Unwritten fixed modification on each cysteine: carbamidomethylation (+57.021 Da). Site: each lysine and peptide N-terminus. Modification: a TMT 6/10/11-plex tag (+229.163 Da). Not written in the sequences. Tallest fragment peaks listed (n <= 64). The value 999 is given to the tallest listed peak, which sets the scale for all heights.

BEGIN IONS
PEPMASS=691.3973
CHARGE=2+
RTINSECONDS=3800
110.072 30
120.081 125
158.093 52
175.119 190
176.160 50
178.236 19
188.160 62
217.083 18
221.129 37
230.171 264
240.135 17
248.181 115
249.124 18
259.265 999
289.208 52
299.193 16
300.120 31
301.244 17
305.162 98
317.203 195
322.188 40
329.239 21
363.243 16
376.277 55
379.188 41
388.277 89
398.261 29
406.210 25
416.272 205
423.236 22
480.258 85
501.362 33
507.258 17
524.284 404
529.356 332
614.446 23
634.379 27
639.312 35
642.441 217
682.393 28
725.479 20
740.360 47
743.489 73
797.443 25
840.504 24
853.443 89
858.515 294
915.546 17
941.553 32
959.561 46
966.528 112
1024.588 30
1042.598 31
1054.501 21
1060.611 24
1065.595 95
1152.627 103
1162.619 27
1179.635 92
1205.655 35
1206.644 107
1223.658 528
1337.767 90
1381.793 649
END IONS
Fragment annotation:
175.12,y1 +R
322.19,y2 +F
423.24,y3 +T
524.28,y4 +T
639.31,y5 +D
740.36,y6 +T
853.44,y7 +L
966.53,y8 +L
1065.60,y9 +V
317.20,b1 +S
416.27,b2 +V
529.36,b3 +L
642.44,b4 +L
743.49,b5 +T
858.52,b6 +D
959.56,b7 +T
1060.61,b8 +T
158.09,y1-NH3
305.16,y2-NH3
406.21,y3-NH3
507.26,y4-NH3
398.26,b2-H2O
725.48,b5-H2O
840.50,b6-H2O
941.55,b7-H2O
1042.60,b8-H2O
289.21,a1
388.28,a2
501.36,a3
614.45,a4
682.39,p-H2O^2+
1381.79,p
217.08,internal TD
221.13,internal TF-CO
249.12,internal TF
120.08,Imm-F
230.17,cleaved tag
Rank 1: SVLLTDTTFR (confidence 0.99)
PTMs: only the fixed ones
Molecular formula: C59[13C]4H105N14[15N]O19
Precursor mass error: -1.1 ppm
Matched intensity: 60%
Backbone bonds with an ion: 9 of 9
Stretches of unproven order: none

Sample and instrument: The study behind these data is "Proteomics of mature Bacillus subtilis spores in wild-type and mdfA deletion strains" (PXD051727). The sample is from Bacillus subtilis PY79. Experimental condition: strain: PY79; material: mature spores; extract: high pH reversed-phase peptide fraction; fraction: 6. Peptides were generated by digestion with trypsin. MS used: Orbitrap Fusion.